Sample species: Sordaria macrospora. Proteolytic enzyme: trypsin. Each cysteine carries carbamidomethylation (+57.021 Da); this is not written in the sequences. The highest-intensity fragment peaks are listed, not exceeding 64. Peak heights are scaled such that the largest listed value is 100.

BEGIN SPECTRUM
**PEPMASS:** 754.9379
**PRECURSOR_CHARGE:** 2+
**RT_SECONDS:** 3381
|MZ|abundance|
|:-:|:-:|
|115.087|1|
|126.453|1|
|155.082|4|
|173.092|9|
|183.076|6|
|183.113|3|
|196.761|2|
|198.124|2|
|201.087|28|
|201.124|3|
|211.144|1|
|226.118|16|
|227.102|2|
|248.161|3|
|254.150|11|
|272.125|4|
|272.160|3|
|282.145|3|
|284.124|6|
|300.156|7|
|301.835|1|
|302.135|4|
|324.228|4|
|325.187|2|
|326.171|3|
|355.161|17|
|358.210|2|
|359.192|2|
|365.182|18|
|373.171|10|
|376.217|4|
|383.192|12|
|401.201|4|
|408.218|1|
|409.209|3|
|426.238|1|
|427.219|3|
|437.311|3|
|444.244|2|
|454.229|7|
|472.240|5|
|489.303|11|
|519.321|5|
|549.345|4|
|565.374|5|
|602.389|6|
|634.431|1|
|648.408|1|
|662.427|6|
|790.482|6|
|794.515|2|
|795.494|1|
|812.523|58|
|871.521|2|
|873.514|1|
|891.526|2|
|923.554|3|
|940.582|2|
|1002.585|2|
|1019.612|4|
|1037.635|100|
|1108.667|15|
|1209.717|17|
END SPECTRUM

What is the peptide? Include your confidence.
EAVTAPQPLLLQTK (0.99)

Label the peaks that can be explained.
173.092,a2
183.076,b2-H2O
183.113,internal VT-H2O
198.124,internal PQ-CO
201.087,b2
201.124,internal VT
211.144,internal PL
226.118,internal PQ
248.161,y2
272.160,a3
282.145,b3-H2O
300.156,b3
324.228,internal PLL
358.210,y3-H2O
359.192,y3-NH3
376.217,y3
383.192,b4-H2O
401.201,b4
437.311,internal PLLL
444.244,a5
454.229,b5-H2O
472.240,b5
489.303,y4
519.321,y9^2+
565.374,internal PLLLQ
602.389,y5
662.427,internal PQPLLL
794.515,y7-H2O
795.494,y7-NH3
812.523,y7
923.554,y8-NH3
940.582,y8
1037.635,y9
1108.667,y10
1209.717,y11